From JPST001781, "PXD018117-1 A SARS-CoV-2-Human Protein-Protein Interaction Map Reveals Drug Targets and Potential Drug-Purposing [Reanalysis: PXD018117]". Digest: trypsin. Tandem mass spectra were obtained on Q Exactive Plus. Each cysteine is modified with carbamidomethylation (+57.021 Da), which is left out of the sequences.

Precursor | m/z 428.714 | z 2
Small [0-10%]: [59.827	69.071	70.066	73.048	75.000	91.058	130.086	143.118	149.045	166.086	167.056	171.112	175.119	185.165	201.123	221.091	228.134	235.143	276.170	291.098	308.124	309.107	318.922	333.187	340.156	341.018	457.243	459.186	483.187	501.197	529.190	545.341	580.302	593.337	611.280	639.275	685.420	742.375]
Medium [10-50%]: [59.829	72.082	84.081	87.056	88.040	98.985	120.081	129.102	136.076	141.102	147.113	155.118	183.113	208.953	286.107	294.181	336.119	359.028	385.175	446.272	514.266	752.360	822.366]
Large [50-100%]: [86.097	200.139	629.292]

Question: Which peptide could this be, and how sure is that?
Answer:
  NIDGYFK [confident, 99%]

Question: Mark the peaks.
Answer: {"imm(K-NH3)": 84.08, "imm(L/I)": 86.10, "a1": 87.06, "imm(D)": 88.04, "imm(F)": 120.08, "y1-H2O": 129.10, "y1-NH3": 130.09, "imm(Y)": 136.08, "y1": 147.11, "a2": 200.14, "internal GY": 221.09, "b2": 228.13, "y2-H2O": 276.17, "y2": 294.18, "internal DGY": 336.12, "y3": 457.24, "internal DGYF": 483.19, "y4": 514.27, "y5-H2O": 611.28, "y5": 629.29, "y6": 742.38}

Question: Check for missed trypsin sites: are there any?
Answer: No.

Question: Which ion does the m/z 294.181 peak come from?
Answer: The ion y2 gives the peak at m/z 294.181; it corresponds to the last 2 residues (FK), charge 1+.

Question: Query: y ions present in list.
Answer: y1, y2, y3, y4, y5 and y6.

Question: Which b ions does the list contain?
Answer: b2.